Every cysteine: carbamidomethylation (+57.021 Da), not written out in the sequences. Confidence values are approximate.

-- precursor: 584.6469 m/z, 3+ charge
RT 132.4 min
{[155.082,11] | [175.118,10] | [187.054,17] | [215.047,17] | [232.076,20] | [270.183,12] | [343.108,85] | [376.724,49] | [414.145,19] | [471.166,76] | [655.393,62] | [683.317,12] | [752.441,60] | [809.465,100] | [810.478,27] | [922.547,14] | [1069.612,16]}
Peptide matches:
#1 CAQ[Ammonia-loss]AGLVFIGPPAQAIR	medium
Annotated peaks: y1 = 175.118; y6 = 655.393; y7 = 752.441; y7^2+ = 376.724; y8 = 809.465; y9 = 922.547; y10 = 1069.612; b2 = 232.076; b3 = 343.108; b4 = 414.145; b5 = 471.166; b7 = 683.317; int(GP) = 155.082; int(GLV) = 270.183

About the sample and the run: The biological material was derived from Caenorhabditis elegans. The study asks how C. elegans encodes a learned salt concentration, and seeks neuronal targets of the kinase PKC-1. Neuron-specific proteins were biotinylated by pan-neuronal TurboID and enriched with streptavidin. Total and phosphopeptide profiles were then compared between pkc-1 loss-of-function mutants and worms expressing gain-of-function pkc-1 pan-neuronally, in triplicate. Recorded for this sample: material: whole animals, neuronal proteins labelled by TurboID; genotype: pkc-1(nj3) loss of function; pan-neuronal TurboID; time: young adult; extract: streptavidin-enriched proteins, total peptides. Peptides were produced with trypsin as the protease. These are HCD spectra acquired on Q Exactive HF.